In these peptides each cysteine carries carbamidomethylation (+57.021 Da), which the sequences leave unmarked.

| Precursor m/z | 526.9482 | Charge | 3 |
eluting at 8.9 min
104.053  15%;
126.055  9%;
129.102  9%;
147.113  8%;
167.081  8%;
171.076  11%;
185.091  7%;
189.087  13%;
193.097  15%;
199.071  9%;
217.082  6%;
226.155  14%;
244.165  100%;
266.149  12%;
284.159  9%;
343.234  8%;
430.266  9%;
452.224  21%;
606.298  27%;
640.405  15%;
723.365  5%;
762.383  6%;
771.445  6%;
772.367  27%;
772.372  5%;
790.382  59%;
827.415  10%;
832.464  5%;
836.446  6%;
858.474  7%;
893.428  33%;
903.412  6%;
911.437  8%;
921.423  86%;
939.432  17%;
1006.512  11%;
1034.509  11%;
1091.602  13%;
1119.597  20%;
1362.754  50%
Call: ESPRPGPSMLPSVPK - secure, 99%
Modified residues: none | Chemical formula: C69H115N19O21S | Theoretical neutral mass: 1577.8236 Da | Precursor error: -0.5 ppm | Intensity explained: 75% | Bond coverage: 8 of 14 | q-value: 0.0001
Peak labels: y_2 = 244.165 | b_9-H2O = 921.423 | b_8-H2O = 790.382 | y_13 = 1362.754 | b_6-H2O = 606.298 | b_4-H2O = 452.224 | b_9 = 939.432 | y_6 = 640.405 | immonium M = 104.053 | y_2-H2O = 226.155 | a_2 = 189.087 | internal PSV-H2O = 266.149 | b_10-H2O = 1034.509 | y_4 = 430.266 | y_1-H2O = 129.102 | b_2-H2O = 199.071 | internal PSV = 284.159 | y_1 = 147.113 | y_3 = 343.234 | a_9 = 911.437 | internal SP-H2O = 167.081 | internal SP = 185.091 | y_8 = 858.474 | b_2 = 217.082 | y_7 = 771.445

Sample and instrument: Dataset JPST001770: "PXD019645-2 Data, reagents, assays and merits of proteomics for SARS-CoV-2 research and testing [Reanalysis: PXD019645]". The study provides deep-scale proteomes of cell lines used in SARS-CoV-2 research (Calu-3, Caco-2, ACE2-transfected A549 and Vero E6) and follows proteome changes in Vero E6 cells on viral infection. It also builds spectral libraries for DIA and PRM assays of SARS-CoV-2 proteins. The protein sample was treated with trypsin for digestion. MS/MS acquired on Orbitrap Fusion Lumos.